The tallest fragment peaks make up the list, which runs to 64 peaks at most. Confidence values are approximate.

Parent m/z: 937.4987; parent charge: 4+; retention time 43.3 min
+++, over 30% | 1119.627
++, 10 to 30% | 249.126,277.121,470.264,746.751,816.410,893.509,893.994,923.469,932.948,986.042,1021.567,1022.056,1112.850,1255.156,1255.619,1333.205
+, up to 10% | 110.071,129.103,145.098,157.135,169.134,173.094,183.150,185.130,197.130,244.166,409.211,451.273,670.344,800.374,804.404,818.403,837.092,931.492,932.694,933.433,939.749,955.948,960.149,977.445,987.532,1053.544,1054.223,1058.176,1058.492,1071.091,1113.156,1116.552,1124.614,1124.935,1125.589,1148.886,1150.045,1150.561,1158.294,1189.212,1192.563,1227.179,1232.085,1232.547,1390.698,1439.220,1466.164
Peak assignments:
  451.273 y3
  893.509 y15++
  986.042 y17++
  1021.567 y18++
  1071.091 y19++
  1119.627 y20++
  746.751 y20+++
  1227.179 y23++
  1333.205 y25++
  1124.614 y31+++
  277.121 b2
  804.404 b23+++
  249.126 a2
Match: EFVTLSYKNPDGSAPVAGQPVPRELTSLVQDYLR
ID confidence: high
Other contenders: none found
Modified residues: none | Chemical formula: C168H264N44O53 | Monoisotopic mass: 3745.9315 Da | Residues whose order the peaks leave open: E1-F2, T4-N9, P10-D11, G12-A14, G18-Q19, P20-R23, E24-D31, Y32-R34

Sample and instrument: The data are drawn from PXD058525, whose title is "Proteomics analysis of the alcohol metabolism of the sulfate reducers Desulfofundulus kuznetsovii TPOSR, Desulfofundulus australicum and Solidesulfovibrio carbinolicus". Sample details: material: cells; genotype: wild type; treatment: electron donor: ethanol; dose: 20 mM; medium: sulfate basal medium with cobalt and vitamin B12; time: mid-exponential phase. The protease here was trypsin. MS instrument: Orbitrap Exploris 480 | fragmentation: HCD.